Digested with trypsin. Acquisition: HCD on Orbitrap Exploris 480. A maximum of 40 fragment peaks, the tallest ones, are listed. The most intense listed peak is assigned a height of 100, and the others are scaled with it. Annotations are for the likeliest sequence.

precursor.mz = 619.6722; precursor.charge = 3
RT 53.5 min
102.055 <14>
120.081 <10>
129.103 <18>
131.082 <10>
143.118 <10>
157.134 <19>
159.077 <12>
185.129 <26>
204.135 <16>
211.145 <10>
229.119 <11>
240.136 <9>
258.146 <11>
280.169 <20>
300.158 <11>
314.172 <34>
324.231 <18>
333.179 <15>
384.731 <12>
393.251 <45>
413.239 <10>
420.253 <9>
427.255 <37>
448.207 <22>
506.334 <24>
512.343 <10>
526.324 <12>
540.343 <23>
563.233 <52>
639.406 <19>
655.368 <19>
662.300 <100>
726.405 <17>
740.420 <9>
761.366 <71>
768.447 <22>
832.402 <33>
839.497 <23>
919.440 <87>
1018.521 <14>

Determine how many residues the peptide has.
18 amino acid residues.

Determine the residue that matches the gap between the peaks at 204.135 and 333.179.
The step is 129.044; glutamate (E) has residue mass 129.043 and matches it.

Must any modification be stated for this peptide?
No, there is none to report.

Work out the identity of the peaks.
102.055: E immonium
129.103: y1-H2O
131.082: int. SA-CO
157.134: a2
159.077: int. SA
185.129: b2
204.135: y2
229.119: int. VE
240.136: int. AVS-H2O
258.146: int. AVS
300.158: int. VEA
314.172: b3
333.179: y3
413.239: int. IVEA
427.255: b4
448.207: y4
512.343: a5
540.343: b5
563.233: y5
639.406: b6
662.300: y6
761.366: y7
768.447: b7
832.402: y8
839.497: b8
919.440: y9
1018.521: y10

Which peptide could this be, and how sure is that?
LAEIIVEAVSAVVDDEGK
ID confidence: very strong, 99%

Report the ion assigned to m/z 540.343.
The signal at m/z 540.343 is annotated b5: the first 5 residues (LAEII), charge 1+.

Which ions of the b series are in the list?
b2, b3, b4, b5, b6, b7 and b8.

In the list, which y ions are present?
y2, y3, y4, y5, y6, y7, y8, y9 and y10.

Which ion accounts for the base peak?
It is y6 at m/z 662.300: the last 6 residues (VDDEGK), charge 1+.